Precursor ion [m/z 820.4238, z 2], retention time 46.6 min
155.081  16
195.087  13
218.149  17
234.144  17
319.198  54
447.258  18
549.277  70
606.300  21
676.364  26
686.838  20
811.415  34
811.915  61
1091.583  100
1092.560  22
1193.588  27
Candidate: GPLSGHGGSTITQQTAK
Confidence in the match: 0.99
Modified residues: none; Elemental formula: C68H114N22O25; Theoretical neutral mass: 1638.8325 Da; Precursor mass error: +0.3 ppm; Share of listed intensity explained: 92%; Cleavages seen: 8 of 16; Protein's organism: Ruegeria pomeroyi; Order not shown by the fragments: G1-P2, S4-H6, G8-I11, T12-Q13, A16-K17
Peak identities: {"b2": 155.081, "internal-GH": 195.087, "y2": 218.149, "y3": 319.198, "y4": 447.258, "b6": 549.277, "b7": 606.300, "y6": 676.364, "y14 2+": 686.838, "prec-H2O 2+": 811.415, "prec-NH3 2+": 811.915, "y11": 1091.583, "b13": 1193.588}

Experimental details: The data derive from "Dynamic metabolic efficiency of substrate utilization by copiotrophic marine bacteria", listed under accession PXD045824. The study covers Alteromonas macleodii and Ruegeria pomeroyi DSS-3. Recorded for this sample: strain: DSS-3; material: cells; medium: acetate. Protein cleavage by trypsin. Spectrometer: Orbitrap Fusion.